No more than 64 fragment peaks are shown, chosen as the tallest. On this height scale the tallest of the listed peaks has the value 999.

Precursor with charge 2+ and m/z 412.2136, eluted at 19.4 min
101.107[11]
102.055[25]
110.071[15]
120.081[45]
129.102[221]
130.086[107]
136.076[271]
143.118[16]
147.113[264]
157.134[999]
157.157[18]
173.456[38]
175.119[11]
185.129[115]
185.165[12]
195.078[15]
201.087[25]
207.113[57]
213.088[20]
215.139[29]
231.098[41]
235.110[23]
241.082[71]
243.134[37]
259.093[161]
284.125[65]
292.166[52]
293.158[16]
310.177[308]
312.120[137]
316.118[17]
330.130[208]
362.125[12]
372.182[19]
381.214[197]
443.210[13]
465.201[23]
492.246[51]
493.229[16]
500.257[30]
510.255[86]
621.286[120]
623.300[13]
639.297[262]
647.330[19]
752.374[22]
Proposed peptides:
* AIEEAYK: 0.99
Modifications: none
Error: +0.4 ppm
Explained intensity: 89%
Backbone bonds with an ion: 6 of 6
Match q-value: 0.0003
Source protein: Phosphoribosylamine--glycine ligase (purD, Q8REV7)
Residues: 395-401
Species: Fusobacterium nucleatum
Precursor neutral mass: 822.413 Da
Matched peaks:
101.107[11] imm. K
102.055[25] imm. E
110.071[15] n/a
120.081[45] n/a
129.102[221] y1-H2O
130.086[107] y1-NH3
136.076[271] imm. Y
143.118[16] n/a
147.113[264] y1
157.134[999] a2
157.157[18] n/a
173.456[38] n/a
175.119[11] n/a
185.129[115] b2
185.165[12] n/a
195.078[15] n/a
201.087[25] internal-EA
207.113[57] n/a
213.088[20] n/a
215.139[29] internal-IE-CO
231.098[41] internal-EE-CO
235.110[23] n/a
241.082[71] internal-EE-H2O
243.134[37] internal-IE
259.093[161] internal-EE
284.125[65] n/a
292.166[52] y2-H2O
293.158[16] n/a
310.177[308] y2
312.120[137] internal-EEA-H2O
316.118[17] n/a
330.130[208] internal-EEA
362.125[12] n/a
372.182[19] n/a
381.214[197] y3
443.210[13] b4
465.201[23] n/a
492.246[51] y4-H2O
493.229[16] y4-NH3
500.257[30] n/a
510.255[86] y4
621.286[120] y5-H2O
623.300[13] n/a
639.297[262] y5
647.330[19] n/a
752.374[22] y6

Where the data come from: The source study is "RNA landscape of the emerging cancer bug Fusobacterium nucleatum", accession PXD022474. The sample under study is from Fusobacterium nucleatum subsp. nucleatum ATCC 23726. Sample conditions: strain: ATCC 23726. Enzyme used for proteolysis: trypsin. Instrument: Orbitrap Fusion (fragmentation by HCD).